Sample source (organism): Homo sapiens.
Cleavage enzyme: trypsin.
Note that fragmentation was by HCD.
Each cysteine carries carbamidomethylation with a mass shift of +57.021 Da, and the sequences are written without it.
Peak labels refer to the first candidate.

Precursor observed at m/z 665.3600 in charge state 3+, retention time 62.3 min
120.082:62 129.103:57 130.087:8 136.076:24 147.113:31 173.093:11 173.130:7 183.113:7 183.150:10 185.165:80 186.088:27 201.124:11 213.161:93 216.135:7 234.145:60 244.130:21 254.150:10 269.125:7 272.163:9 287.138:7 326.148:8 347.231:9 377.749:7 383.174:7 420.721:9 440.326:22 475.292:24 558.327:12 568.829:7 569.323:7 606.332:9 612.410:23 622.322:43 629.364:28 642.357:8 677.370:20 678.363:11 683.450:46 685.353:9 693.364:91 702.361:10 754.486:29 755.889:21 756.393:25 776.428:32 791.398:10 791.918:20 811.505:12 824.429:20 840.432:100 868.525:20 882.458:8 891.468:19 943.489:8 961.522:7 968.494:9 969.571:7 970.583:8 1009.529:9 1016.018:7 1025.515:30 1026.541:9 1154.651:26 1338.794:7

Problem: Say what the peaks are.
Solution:
y1 +K 147.11
y2 +S 234.15
y3 +L 347.23
y4 +Q 475.29
y5 +M[+15.9949] 622.32
y6 +A 693.36
y7 +F 840.43
y7^2 420.72
y8 +Q 968.49
y9 +G 1025.52
b4 440.33
b6 +TA 612.41
b7 +A 683.45
b8 +A 754.49
b8^2 377.75
b9 +G 811.51
b10 +G 868.53
b11 +T 969.57
b13 +GQ 1154.65
b17^2 824.43
y1-18 129.10
y1-17 130.09
y2-18 216.14
y5-64 558.33
y6-64 629.36
b13-18^2 568.83
b13-17^2 569.32
b14-18^2 642.36
b15-17^2 678.36
internal-TA 173.09
internal-VT-28 173.13
internal-VT-18 183.11
internal-VL-28 185.17
internal-GQ 186.09
internal-VT 201.12
internal-VL 213.16
internal-TAA 244.13
internal-VTA-18 254.15
internal-TGQ-18 269.13
internal-VTA 272.16
internal-TGQ 287.14
Imm-F 120.08

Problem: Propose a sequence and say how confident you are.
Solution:
1. KVLVTAAAGGTGQFAM[+15.9949]QLSK - probable, 90%